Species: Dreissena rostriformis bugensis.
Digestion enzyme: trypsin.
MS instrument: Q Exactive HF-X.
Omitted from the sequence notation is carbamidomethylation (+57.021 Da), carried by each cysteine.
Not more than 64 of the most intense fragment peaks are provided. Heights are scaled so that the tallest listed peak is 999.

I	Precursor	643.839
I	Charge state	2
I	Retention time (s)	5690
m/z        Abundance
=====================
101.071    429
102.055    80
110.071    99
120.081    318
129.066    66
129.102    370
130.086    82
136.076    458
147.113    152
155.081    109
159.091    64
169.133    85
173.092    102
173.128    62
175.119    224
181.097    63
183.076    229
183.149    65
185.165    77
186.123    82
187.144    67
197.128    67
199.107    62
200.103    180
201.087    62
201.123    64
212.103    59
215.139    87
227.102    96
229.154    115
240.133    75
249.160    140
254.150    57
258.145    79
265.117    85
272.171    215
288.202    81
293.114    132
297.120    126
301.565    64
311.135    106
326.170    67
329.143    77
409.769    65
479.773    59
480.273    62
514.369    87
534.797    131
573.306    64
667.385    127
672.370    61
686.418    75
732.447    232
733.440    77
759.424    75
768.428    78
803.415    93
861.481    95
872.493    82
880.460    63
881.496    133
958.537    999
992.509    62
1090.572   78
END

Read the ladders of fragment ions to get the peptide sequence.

Precursor (2+) at m/z 643.839: neutral mass 1285.663 Da.

y series read C-terminus first; origin at water plus a proton (19.018):
y1 175.119: +156.101 = R
y2 288.202: +113.083 = L/I
y4 514.369: +226.167 = a gap consistent with L/I + L/I
y6 732.447: +218.078 = a mass that would fit A + M(+15.99), or M + S
y7 861.481: +129.034 = E
y8 958.537: +97.056 = P
MH+ minus the last y ion: 328.13 = unidentified residues

b ions: N-terminus first, starting mass one proton (1.007):
b2 201.087: +200.080 = a mass that would fit A + E
b3 329.143: +128.056 = Q

What the steps support is <gap 200.080>QPE<gap 218.078><gap 226.167>LR; they leave the rest open. Leu and Ile weigh the same, so both are written L.

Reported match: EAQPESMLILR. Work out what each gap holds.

- EA: calculated 200.080, observed 200.080
- SM: calculated 218.073, observed 218.078
- LI: calculated 226.168, observed 226.167
Its calculated mass is 1285.670 Da, and the precursor gives 1285.663.

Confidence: very high
Peak assignments: 175.119 -> y1, 288.202 -> y2, 514.369 -> y4, 732.447 -> y6, 861.481 -> y7, 958.537 -> y8, 479.773 -> y8^2+, 201.087 -> b2, 329.143 -> b3, 534.797 -> y9-H2O^2+, 183.076 -> b2-H2O, 311.135 -> b3-H2O, 102.055 -> a1, 173.092 -> a2, 101.071 -> Imm-Q, 480.273 -> y8^2+ isotope